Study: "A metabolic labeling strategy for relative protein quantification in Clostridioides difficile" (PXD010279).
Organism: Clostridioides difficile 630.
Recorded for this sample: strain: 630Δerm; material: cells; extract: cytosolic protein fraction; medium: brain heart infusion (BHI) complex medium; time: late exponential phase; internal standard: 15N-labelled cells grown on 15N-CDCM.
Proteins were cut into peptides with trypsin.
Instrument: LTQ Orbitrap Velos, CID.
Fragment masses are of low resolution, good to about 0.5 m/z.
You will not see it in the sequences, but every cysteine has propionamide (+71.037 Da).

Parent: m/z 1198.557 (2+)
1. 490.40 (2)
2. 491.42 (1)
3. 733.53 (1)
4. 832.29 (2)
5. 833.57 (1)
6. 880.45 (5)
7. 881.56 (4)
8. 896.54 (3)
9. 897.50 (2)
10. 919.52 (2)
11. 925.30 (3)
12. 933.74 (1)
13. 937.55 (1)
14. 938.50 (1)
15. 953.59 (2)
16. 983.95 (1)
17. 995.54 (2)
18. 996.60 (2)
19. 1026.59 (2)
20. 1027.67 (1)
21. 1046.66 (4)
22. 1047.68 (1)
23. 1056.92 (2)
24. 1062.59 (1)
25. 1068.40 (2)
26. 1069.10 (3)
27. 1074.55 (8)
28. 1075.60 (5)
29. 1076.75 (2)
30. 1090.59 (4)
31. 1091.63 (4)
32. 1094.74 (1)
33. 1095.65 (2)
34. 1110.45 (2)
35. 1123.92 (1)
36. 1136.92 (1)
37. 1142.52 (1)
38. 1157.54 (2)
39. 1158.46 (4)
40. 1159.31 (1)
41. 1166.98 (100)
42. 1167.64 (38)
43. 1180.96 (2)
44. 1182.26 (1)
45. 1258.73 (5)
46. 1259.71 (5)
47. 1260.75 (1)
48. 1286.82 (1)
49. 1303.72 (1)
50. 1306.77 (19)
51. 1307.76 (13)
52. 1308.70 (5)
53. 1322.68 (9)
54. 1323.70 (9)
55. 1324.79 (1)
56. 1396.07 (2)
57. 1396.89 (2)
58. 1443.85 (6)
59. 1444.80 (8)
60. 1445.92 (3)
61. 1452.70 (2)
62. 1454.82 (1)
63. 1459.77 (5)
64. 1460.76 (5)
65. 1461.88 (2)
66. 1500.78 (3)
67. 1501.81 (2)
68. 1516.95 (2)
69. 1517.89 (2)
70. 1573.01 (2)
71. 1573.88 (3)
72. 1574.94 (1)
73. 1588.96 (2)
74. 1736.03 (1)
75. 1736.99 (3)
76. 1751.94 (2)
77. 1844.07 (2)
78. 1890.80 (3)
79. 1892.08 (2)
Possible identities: {"IM(ox)WTLYEHPDVDFQDLAMR": 0.75, "IMWTLYEHPDVDFQDLAM(ox)R": 0.15}
These differ only in where the modification sits.
Protein match: Aldehyde-alcohol dehydrogenase (adhE1, Q184F6); Neutral mass: 2395.099 Da
Matched peaks (first sequence): 880.45: y7, 881.56: y7 isotope, 896.54: b14++, 1090.59: b8, 1306.77: y11, 1307.76: y11 isotope, 1443.85: y12